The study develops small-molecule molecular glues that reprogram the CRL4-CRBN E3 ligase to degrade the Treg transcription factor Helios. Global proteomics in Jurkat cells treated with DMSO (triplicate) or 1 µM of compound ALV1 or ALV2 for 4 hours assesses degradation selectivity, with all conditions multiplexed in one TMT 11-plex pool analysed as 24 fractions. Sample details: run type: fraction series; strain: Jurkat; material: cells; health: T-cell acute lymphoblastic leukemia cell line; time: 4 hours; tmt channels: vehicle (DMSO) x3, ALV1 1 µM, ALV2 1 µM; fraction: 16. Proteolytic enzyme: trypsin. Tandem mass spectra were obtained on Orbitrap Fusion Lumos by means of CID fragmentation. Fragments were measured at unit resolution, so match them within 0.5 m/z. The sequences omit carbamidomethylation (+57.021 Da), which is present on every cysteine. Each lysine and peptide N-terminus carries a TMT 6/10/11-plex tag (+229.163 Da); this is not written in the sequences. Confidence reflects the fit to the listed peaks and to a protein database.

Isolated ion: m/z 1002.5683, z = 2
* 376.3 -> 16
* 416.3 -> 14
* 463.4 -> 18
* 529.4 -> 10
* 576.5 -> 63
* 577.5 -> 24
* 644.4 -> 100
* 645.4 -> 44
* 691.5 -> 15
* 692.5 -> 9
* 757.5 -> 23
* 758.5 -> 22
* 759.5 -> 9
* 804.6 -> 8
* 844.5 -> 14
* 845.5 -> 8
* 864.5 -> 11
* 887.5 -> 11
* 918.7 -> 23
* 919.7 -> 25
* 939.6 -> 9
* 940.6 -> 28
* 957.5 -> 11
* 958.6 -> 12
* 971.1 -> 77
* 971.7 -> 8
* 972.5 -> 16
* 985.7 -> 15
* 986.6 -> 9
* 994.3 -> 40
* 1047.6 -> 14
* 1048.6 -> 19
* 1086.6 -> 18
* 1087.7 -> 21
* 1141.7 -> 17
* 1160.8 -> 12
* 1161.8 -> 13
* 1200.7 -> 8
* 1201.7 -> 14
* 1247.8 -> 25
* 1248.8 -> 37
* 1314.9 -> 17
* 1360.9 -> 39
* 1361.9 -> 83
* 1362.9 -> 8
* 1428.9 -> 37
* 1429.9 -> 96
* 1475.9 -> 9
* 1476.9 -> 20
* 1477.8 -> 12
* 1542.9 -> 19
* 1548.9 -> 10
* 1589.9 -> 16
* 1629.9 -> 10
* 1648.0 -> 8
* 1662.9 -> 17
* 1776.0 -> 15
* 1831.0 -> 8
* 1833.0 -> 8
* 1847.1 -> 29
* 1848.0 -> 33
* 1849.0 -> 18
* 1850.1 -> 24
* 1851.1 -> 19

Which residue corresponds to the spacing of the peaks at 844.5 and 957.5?
The difference is 113.0, which corresponds to leucine or isoleucine (L/I), residue mass 113.1.

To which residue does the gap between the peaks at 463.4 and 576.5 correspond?
gap=113.1; residue=leucine or isoleucine (L/I); residue mass=113.1

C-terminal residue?
Lysine [K].

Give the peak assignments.
376.3 → y1
416.3 → b2
463.4 → y2
529.4 → b3
576.5 → y3
577.5 → y3 iso1
644.4 → b4
645.4 → b4 iso1
691.5 → y4
757.5 → b5
804.6 → y5
844.5 → b6
845.5 → b6 iso1
918.7 → y6
939.6 → b7-H2O
957.5 → b7
1047.6 → y7
1086.6 → b8
1160.8 → y8
1200.7 → b9
1247.8 → y9
1360.9 → y10
1428.9 → b11
1475.9 → y11

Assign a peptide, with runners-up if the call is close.
GELDLSLENLDLSK
Match probability: 99%

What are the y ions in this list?
y1, y2, y3, y4, y5, y6, y7, y8, y9, y10 and y11.

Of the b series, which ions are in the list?
b2, b3, b4, b5, b6, b7, b8, b9 and b11.

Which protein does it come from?
OTU domain-containing protein 4 (OTUD4, Q01804), residues 888 to 901.